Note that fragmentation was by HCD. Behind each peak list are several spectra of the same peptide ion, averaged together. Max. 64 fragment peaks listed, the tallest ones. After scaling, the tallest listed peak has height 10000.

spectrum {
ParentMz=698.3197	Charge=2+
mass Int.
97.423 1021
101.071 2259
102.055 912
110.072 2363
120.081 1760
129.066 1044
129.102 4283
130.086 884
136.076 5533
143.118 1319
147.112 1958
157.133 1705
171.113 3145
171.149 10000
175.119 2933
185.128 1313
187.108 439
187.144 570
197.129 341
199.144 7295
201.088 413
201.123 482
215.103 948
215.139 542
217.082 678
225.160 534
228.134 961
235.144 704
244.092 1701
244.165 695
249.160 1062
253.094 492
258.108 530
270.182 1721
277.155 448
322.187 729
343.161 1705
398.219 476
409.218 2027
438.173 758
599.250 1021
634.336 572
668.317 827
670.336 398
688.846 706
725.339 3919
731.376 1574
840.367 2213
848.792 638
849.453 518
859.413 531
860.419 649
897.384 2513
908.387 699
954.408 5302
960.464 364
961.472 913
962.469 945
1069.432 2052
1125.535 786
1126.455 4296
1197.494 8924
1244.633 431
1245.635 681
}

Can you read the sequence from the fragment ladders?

The precursor m/z of 698.3197 at charge 2+ translates to a neutral mass of 1394.625 Da.

y series, C-terminal residue first, counted from water plus a proton (19.018):
y1 175.119: +156.101 = R
y2 322.187: +147.068 = F
y3 409.218: +87.031 = S
y5 668.317: +259.099 = a gap that fits C + R, or M + Q (order open)
y6 725.339: +57.022 = G
y7 840.367: +115.028 = tentatively D
y8 897.384: +57.017 = G
y9 954.408: +57.024 = G
y10 1069.432: +115.024 = D
y11 1126.455: +57.023 = G
y12 1197.494: +71.039 = A
Mass difference, last y ion to MH+: 198.14 = tentatively V + V

The b ions, taken from the N-terminus, build up from a proton (1.007):
b2 199.144: +198.137 = tentatively V + V
b3 270.182: +71.038 = A

The steps fix (198.137 Da)AGDGG(115.028 Da)G(259.099 Da)SFR, where a mass stands for residues that they leave open.

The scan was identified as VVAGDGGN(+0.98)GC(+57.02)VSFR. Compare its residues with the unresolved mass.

198.137: VV, 198.137 by calculation
115.028: N(+0.98), 115.027 by calculation
259.099: C(+57.02)V, 259.099 by calculation
Whole peptide: calculated 1394.625 Da, measured 1394.625.

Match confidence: high, 99%
Ions assigned: 101.071 [internal-AG-CO] | 120.081 [imm(F)] | 129.066 [internal-AG] | 143.118 [internal-VA-CO] | 171.113 [internal-VA] | 171.149 [a2] | 175.119 [y1] | 187.108 [internal-VS] | 199.144 [b2] | 228.134 [internal-VAG] | 244.092 [internal-AGD] | 270.182 [b3] | 322.187 [y2] | 343.161 [internal-VAGD] | 409.218 [y3] | 599.250 [y12^2+] | 668.317 [y5] | 725.339 [y6] | 840.367 [y7] | 897.384 [y8] | 954.408 [y9] | 1069.432 [y10] | 1126.455 [y11] | 1197.494 [y12]